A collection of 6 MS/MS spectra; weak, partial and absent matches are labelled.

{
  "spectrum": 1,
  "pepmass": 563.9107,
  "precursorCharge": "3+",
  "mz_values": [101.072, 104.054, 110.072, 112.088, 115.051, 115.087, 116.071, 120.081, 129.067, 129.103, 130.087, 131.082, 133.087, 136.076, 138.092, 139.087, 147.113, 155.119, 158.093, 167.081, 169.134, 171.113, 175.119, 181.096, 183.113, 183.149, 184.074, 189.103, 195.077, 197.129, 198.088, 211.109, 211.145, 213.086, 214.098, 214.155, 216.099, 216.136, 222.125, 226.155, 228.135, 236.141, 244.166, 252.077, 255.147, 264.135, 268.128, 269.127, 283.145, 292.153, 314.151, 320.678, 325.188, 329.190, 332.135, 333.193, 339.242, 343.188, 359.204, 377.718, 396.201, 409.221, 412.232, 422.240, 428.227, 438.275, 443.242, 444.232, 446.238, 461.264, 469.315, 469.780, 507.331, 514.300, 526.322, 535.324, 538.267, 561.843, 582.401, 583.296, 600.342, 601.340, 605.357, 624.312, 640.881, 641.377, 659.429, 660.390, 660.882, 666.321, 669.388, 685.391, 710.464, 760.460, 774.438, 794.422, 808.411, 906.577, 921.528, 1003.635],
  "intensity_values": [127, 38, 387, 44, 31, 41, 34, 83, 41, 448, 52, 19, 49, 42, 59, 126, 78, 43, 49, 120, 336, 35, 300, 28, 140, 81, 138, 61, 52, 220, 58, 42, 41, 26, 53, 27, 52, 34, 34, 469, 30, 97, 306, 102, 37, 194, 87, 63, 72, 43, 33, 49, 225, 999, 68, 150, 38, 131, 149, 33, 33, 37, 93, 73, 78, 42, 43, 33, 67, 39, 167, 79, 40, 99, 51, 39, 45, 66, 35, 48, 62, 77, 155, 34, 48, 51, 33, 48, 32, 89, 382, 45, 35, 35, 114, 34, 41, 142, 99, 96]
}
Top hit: AGSAHGTMAS[Phospho]GVHSPSR (prob. 0.80) / AGSAHGT[Phospho]MASGVHSPSR (prob. 0.05)
Same sequence; the site is what is uncertain.
Organism: Neurospora crassa | Neutral mass: 1688.710 Da
Peak identities (best match):
a2+ 101.072
M immonium 104.054
H immonium 110.072
R-NH3 immonium 112.088
b2+ 129.067
y1-NH3+ 158.093
y1+ 175.119
b3-H2O+ 198.088
b3+ 216.099
b4-H2O+ 269.127
y5-H2O++ 283.145
y5++ 292.153
y3+ 359.204
y4-H2O+ 428.227
y4+ 446.238
y5+ 583.296
y8-H3PO4+ 808.411

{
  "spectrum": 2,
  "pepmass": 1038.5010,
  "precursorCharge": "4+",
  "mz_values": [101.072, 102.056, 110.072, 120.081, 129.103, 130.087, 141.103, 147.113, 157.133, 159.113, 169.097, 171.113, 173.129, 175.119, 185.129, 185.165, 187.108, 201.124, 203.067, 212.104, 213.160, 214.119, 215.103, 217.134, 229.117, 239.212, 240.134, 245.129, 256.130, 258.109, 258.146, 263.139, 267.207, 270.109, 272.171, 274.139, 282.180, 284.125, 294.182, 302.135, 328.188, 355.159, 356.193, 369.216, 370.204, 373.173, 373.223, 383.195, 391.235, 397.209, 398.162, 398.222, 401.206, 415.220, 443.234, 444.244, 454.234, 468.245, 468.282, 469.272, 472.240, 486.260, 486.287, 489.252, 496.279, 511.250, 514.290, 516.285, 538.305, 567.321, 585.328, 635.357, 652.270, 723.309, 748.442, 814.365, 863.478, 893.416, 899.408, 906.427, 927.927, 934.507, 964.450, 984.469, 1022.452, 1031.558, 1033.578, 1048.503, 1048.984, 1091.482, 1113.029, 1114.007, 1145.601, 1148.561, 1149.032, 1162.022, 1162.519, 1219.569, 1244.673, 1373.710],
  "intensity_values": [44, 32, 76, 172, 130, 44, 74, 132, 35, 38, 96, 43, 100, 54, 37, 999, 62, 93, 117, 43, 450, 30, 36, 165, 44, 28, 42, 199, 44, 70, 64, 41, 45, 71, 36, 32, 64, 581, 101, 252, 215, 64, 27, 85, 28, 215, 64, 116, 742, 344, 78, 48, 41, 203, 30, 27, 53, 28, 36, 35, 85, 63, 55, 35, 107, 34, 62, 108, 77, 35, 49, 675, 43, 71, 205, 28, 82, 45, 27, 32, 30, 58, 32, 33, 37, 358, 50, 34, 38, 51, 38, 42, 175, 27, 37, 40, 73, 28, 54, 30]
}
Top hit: IVDSVAPGDSASHAGIES[Phospho]PSHSQLGGIQEVNPADIPFPFK (prob. 0.60) / IVDSVAPGDSASHAGIESPS[Phospho]HSQLGGIQEVNPADIPFPFK (prob. 0.10) / IVDSVAPGDS[Phospho]ASHAGIESPSHSQLGGIQEVNPADIPFPFK (prob. 0.05) / IVDSVAPGDSASHAGIESPSHS[Phospho]QLGGIQEVNPADIPFPFK (prob. 0.05)
Same sequence; the site is what is uncertain.
Neutral mass: 4149.975 Da
Peak identities (best match):
Q immonium 101.072
E immonium 102.056
H immonium 110.072
F immonium 120.081
y1-H2O+ 129.103
y1-NH3+ 130.087
int AP-CO 141.103
y1+ 147.113
int SV-CO 159.113
int AP 169.097
int VA 171.113
a2+ 185.165
int SV 187.108
int EV-CO 201.124
int DS 203.067
int NP 212.104
b2+ 213.160
int VN 214.119
int VD 215.103
int PF-CO 217.134
int EV 229.117
int SVA-H2O 240.134
int PF 245.129
int QE 258.109
int SVA 258.146
int PGD 270.109
int PAD 284.125
y2+ 294.182
int VDS 302.135
b3+ 328.188
int QLGG 356.193
int DSVA 373.173
y3-H2O+ 373.223
y3+ 391.235
b4-H2O+ 397.209
int VDSV 401.206
b4+ 415.220
int PFPF 489.252
b5-H2O+ 496.279
b5+ 514.290
y9++ 516.285
y4+ 538.305
b6-H2O+ 567.321
b6+ 585.328
y5+ 635.357
y6+ 748.442
y7+ 863.478
y8+ 934.507
y9+ 1031.558
b22++ 1091.482
y10+ 1145.601
y11+ 1244.673
y12+ 1373.710

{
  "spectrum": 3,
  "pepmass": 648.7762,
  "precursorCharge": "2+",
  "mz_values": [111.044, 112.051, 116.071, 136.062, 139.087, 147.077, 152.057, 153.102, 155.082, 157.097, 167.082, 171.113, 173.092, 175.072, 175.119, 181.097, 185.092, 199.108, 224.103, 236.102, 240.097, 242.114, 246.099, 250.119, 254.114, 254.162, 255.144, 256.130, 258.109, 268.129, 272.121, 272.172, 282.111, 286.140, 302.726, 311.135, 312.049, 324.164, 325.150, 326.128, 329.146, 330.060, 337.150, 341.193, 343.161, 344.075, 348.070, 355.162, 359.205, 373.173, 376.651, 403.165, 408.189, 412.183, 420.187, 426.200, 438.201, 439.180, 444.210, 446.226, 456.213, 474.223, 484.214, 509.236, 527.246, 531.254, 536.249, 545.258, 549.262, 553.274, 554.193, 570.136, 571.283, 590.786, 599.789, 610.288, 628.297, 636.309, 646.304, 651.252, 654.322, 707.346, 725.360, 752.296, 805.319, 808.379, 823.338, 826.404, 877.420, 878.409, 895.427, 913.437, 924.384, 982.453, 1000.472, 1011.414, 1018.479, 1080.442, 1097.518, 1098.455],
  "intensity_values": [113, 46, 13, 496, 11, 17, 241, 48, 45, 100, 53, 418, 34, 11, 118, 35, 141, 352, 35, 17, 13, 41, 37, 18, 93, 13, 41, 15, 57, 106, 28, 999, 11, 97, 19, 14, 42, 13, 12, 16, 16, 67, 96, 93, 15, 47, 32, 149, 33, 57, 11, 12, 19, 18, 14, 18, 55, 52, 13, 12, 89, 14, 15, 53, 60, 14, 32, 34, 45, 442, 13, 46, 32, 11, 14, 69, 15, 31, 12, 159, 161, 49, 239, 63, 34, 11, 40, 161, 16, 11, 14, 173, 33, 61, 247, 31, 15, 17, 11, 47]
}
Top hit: TPSSTATPDS[Phospho]PR (prob. 0.99)
Mods: phosphorylation on S10 | Chemical formula: C49H82N15O24P | Monoisotopic mass: 1295.5395 Da | Precursor mass error: -1.3 ppm | Bond coverage: 9 of 11 | Organism: Neurospora crassa | Neutral mass: 1295.538 Da
Peak identities:
int SS-CO 147.077
int TA-H2O 155.082
int PS-CO 157.097
int PS-H2O 167.082
a2+ 171.113
int TA 173.092
int SS 175.072
y1+ 175.119
b2-H2O+ 181.097
int PS 185.092
b2+ 199.108
y2-H2O+ 254.162
y2-NH3+ 255.144
b3-H2O+ 268.129
y2+ 272.172
b3+ 286.140
y3-H3PO4+ 341.193
b4-H2O+ 355.162
b4+ 373.173
y6++ 376.651
y7-H2O++ 403.165
int PSSTA 444.210
a5+ 446.226
b5-H2O+ 456.213
b5+ 474.223
b6-H2O+ 527.246
b6+ 545.258
y11-H3PO4++ 549.262
y5-H3PO4+ 553.274
y4+ 554.193
precursor-H3PO4++ 599.789
b7-H2O+ 628.297
b7+ 646.304
y5+ 651.252
y6-H3PO4+ 654.322
y6+ 752.296
y7-H2O+ 805.319
y7+ 823.338
y8-H3PO4+ 826.404
y9-H3PO4+ 913.437
y8+ 924.384
y10-H3PO4+ 1000.472
y9+ 1011.414
y10-H2O+ 1080.442
y11-H3PO4+ 1097.518
y10+ 1098.455

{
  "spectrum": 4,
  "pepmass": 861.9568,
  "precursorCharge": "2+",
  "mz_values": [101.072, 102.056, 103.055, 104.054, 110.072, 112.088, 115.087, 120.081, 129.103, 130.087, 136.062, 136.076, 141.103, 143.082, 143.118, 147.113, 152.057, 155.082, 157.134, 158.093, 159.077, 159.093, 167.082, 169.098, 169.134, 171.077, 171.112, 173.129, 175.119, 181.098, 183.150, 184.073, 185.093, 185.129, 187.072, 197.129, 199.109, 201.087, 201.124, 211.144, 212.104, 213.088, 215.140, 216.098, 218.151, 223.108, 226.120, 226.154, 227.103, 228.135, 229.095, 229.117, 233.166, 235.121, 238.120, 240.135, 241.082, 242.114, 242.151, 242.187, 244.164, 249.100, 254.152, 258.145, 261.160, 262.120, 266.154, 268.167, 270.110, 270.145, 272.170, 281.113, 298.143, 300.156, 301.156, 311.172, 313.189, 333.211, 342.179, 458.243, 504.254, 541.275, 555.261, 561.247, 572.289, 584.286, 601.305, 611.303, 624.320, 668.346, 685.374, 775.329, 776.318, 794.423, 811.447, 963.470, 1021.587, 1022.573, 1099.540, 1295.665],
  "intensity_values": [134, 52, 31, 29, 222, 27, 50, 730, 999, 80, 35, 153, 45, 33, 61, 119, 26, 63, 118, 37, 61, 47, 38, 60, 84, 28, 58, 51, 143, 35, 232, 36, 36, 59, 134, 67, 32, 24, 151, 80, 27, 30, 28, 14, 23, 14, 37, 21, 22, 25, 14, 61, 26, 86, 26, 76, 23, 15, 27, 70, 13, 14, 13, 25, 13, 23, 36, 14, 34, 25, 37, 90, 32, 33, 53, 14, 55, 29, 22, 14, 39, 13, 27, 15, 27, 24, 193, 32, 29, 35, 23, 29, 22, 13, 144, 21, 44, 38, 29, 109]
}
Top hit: DALKPVFNNLYDSVK (prob. 0.99)
Mods: none | Chemical formula: C79H123N19O24 | Monoisotopic mass: 1721.8988 Da | Precursor mass error: +0.1 ppm | Bond coverage: 7 of 14 | Organism: Neurospora crassa | Neutral mass: 1721.899 Da
Peak identities:
F immonium 120.081
y1-H2O+ 129.103
y1-NH3+ 130.087
Y immonium 136.076
y1+ 147.113
a2+ 159.077
b2+ 187.072
b3+ 300.156
y3+ 333.211
int NNL 342.179
int PVFN 458.243
y9-H2O++ 541.275
y5+ 611.303
y9+ 1099.540
y11+ 1295.665

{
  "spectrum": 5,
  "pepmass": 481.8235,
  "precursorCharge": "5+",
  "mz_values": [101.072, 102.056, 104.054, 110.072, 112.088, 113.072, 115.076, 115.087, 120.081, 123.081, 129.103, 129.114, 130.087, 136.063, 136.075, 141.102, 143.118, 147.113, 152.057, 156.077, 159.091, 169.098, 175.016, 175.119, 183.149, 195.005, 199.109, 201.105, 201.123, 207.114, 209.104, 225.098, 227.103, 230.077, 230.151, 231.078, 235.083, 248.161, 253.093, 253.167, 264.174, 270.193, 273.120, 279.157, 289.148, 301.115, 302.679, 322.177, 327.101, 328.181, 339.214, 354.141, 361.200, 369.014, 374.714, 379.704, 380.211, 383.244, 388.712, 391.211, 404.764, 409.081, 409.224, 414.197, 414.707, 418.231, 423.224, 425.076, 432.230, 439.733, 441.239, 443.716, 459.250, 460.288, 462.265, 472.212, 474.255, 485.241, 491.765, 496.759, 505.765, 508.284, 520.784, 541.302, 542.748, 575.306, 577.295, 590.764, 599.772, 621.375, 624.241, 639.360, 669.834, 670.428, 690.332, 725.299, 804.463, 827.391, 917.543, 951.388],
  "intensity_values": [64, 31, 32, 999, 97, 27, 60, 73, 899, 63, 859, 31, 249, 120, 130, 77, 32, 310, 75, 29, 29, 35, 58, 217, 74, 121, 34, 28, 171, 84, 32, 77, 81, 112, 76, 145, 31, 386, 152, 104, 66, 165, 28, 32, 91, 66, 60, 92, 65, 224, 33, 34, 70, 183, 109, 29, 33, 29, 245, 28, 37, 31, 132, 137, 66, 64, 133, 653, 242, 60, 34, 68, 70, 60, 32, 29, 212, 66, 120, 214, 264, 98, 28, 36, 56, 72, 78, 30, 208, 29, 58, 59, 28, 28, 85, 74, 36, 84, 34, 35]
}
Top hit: RLS[Phospho]GKDHSFVGGDAAHDTPETK (prob. 0.95) / RLSGKDHS[Phospho]FVGGDAAHDTPETK (prob. 0.05)
Same sequence; the site is what is uncertain.
Mods: phosphorylation on S3 | Chemical formula: C98H154N31O38P | Monoisotopic mass: 2404.0809 Da | Precursor mass error: +0.1 ppm | Bond coverage: 10 of 21 | Organism: Neurospora crassa | Neutral mass: 2404.081 Da
Peak identities (best match):
E immonium 102.056
H immonium 110.072
R-NH3 immonium 112.088
F immonium 120.081
y1-H2O+ 129.103
a1+ 129.114
y1-NH3+ 130.087
y1+ 147.113
int TP 199.109
int AH 209.104
int HS 225.098
int PE 227.103
int GGD 230.077
y2-H2O+ 230.151
y2+ 248.161
int DH 253.093
b2-NH3+ 253.167
b2+ 270.193
int GGDA 301.115
b3-H3PO4+ 339.214
int HDT 354.141
b7-H3PO4++ 388.712
y7++ 414.197
b8-H3PO4++ 432.230
b8-H2O++ 472.212
y4+ 474.255
y9++ 485.241
b9-H3PO4++ 505.765
y10++ 542.748
y5+ 575.306
y12-H2O++ 590.764
y12++ 599.772
b6-H3PO4+ 639.360
b13-H3PO4++ 669.834
y6+ 690.332
y7+ 827.391

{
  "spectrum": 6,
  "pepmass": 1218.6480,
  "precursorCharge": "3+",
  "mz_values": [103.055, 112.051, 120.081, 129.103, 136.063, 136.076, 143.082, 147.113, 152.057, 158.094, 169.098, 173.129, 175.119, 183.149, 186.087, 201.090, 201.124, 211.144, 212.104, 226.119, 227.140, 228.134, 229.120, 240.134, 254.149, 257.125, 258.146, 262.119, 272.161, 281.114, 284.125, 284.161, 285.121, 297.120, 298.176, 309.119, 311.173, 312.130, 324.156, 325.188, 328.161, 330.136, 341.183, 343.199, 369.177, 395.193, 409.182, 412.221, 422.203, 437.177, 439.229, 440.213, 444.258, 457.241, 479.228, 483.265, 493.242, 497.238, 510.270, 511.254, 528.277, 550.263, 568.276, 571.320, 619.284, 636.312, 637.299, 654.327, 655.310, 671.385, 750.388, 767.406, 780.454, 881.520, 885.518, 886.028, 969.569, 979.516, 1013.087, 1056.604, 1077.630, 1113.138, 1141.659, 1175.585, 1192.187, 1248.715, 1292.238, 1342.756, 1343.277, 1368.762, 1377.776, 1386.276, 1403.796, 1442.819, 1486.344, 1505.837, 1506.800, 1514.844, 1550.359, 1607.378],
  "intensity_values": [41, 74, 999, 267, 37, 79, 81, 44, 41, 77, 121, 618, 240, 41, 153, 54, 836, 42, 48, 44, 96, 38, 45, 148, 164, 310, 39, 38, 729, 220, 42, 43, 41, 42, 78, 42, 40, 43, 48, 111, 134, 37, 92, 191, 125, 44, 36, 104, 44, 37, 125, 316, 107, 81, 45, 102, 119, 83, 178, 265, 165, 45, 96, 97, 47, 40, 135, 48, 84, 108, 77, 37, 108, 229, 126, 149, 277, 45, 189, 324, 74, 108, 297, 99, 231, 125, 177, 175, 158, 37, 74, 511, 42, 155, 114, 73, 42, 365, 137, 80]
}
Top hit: SLAANAGSISTSLTGISSPAPIRPTQPVPIGGIS[Phospho]LSR (prob. 0.70) / SLAANAGSISTSLTGISSPAPIRPTQPVPIGGISLS[Phospho]R (prob. 0.25)
Same sequence; the site is what is uncertain.
Organism: Neurospora crassa | Neutral mass: 3652.922 Da
Peak identities (best match):
int AA 143.082
y1-NH3+ 158.094
int PA 169.098
a2+ 173.129
y1+ 175.119
int PI-CO 183.149
int AN 186.087
b2+ 201.124
int PI 211.144
int QP 226.119
int IGG 228.134
int GSI-H2O 240.134
b3-H2O+ 254.149
int AAN 257.125
int GSI 258.146
b3+ 272.161
b4-H2O+ 325.188
y5++ 328.161
b4+ 343.199
b5-H2O+ 439.229
b5-NH3+ 440.213
y4-H3PO4+ 444.258
b5+ 457.241
int RPTQ 483.265
b6-H2O+ 510.270
b6-NH3+ 511.254
b6+ 528.277
b7-NH3+ 568.276
y5-H2O+ 637.299
b8-H2O+ 654.327
y5+ 655.310
y7-H3PO4+ 671.385
b9-H2O+ 767.406
y15-H3PO4++ 780.454
y9-H3PO4+ 881.520
y17-H3PO4++ 885.518
y19-H3PO4++ 969.569
y20-H3PO4++ 1013.087
y21-H3PO4++ 1056.604
y11-H3PO4+ 1077.630
y22-H3PO4++ 1113.138
y23-H3PO4++ 1141.659
y24-H3PO4++ 1192.187
y25-H3PO4++ 1248.715
y26-H3PO4++ 1292.238
y27-H3PO4++ 1342.756
y28-H3PO4++ 1386.276
y14-H3PO4+ 1403.796
y29-H3PO4++ 1442.819
y30-H3PO4++ 1486.344
y31-H3PO4++ 1514.844
y32-H3PO4++ 1550.359
y33-H3PO4++ 1607.378

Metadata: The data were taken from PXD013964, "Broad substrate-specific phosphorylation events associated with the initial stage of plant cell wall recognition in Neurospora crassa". Organism(s): Neurospora crassa. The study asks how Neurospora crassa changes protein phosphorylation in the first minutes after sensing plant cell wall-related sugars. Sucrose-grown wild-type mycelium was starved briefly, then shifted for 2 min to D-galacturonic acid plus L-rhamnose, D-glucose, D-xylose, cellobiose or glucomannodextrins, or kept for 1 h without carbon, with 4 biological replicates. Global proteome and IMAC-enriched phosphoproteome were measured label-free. Proteolytic enzyme: trypsin. The peptides were measured on Q Exactive.